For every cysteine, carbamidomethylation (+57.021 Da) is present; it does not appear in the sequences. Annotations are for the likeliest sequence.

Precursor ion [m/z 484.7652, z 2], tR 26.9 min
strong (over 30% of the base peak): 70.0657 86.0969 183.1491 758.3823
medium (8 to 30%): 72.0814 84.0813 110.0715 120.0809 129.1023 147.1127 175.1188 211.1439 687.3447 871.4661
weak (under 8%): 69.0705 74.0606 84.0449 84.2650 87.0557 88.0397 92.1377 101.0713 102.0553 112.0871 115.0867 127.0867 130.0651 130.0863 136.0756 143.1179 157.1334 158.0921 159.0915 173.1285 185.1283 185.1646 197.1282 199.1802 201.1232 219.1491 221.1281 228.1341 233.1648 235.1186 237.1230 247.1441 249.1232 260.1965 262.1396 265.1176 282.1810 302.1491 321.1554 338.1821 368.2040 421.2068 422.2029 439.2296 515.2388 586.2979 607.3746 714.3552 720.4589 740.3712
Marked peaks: 175.1188: y1 +R, 338.1821: y2 +Y, 439.2296: y3 +T, 586.2979: y4 +F, 687.3447: y5 +T, 758.3823: y6 +A, 871.4661: y7 +I, 211.1439: b2 +PI, 282.1810: b3 +A, 158.0921: y1-NH3, 321.1554: y2-NH3, 422.2029: y3-NH3, 740.3712: y6-H2O, 183.1491: a2, 157.1334: int IA-CO, 185.1283: int IA, 221.1281: int TF-CO, 237.1230: int TY-CO, 249.1232: int TF, 265.1176: int TY, 421.2068: int ATFT, 70.0657: imm P, 74.0606: imm T, 86.0969: imm L/I, 112.0871: imm R-NH3, 120.0809: imm F, 136.0756: imm Y
Peptide: PIATFTYR
Match confidence: 0.99
Competing matches: n/a
Mods: none; Share of listed intensity explained: 75%; Backbone bonds with an ion: 7 of 7; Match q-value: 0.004; Protein: Aspartokinase (Cthe_1375, A3DF78); Position in protein: 237-244; Species: Acetivibrio thermocellus

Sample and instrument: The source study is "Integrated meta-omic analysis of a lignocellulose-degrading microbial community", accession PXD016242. Sample details: organism: SEM1b microbial consortium (Ruminiclostridium thermocellum, Coprothermobacter proteolyticus, Methanothermobacter thermautotrophicus and others); material: cells from culture; medium: spruce cellulose medium; time: 23 h. Enzyme: trypsin. The measurements used Q Exactive as the mass spectrometer and HCD for fragmentation.